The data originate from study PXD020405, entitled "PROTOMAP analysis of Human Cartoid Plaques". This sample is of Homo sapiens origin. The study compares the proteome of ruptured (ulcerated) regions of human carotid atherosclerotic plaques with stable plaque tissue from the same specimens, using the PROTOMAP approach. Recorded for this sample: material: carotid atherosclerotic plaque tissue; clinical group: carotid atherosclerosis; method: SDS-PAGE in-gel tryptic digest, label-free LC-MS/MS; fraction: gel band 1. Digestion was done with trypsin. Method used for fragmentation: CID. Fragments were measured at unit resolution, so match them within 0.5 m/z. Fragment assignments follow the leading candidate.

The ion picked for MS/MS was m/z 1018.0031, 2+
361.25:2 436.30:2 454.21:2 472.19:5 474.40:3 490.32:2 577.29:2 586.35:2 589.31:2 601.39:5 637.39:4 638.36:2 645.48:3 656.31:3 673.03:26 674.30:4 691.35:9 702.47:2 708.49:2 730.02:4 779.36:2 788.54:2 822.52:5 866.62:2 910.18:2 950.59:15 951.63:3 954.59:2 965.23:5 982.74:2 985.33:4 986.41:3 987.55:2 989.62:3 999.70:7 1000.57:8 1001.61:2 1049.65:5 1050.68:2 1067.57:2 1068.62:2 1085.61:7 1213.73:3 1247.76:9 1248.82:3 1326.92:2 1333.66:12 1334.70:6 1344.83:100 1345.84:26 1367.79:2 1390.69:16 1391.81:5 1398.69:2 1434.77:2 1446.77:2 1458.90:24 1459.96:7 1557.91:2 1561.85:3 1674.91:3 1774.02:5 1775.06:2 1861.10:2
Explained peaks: 361.25 (y3 +VSR), 474.40 (y4 +I), 637.39 (y5 +Y), 708.49 (y6 +A), 822.52 (y7 +N), 950.59 (y8 +Q), 1049.65 (y9 +V), 1247.76 (y11 +PT), 1344.83 (y12 +P), 673.03 (y12^2+), 1458.90 (y13 +N), 730.02 (y13^2+), 1557.91 (y14 +V), 866.62 (y15^2+ +C(+71.04)), 577.29 (b5), 691.35 (b6 +N), 1085.61 (b10), 1213.73 (b11 +Q), 1398.69 (b13 +NA), 1561.85 (b14 +Y), 1674.91 (b15 +I), 1774.02 (b16 +V), 1326.92 (y12-H2O), 674.30 (b6-NH3), 1067.57 (b10-H2O), 638.36 (y5 isotope), 951.63 (y8 isotope), 1050.68 (y9 isotope), 1248.82 (y11 isotope), 1345.84 (y12 isotope), 1459.96 (y13 isotope), 1775.06 (b16 isotope)
Rank 1: DTSC(+71.04)VNPPTVQNAYIVSR
Estimated probability: 90%
Other contenders: none in contention
Theoretical neutral mass: 2033.9840 Da
Precursor error: +3.7 ppm
Intensity explained: 71%
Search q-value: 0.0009
Measured neutral mass: 2033.992 Da
Stretches of unproven order: D1-S3, P8-T9, S17-R18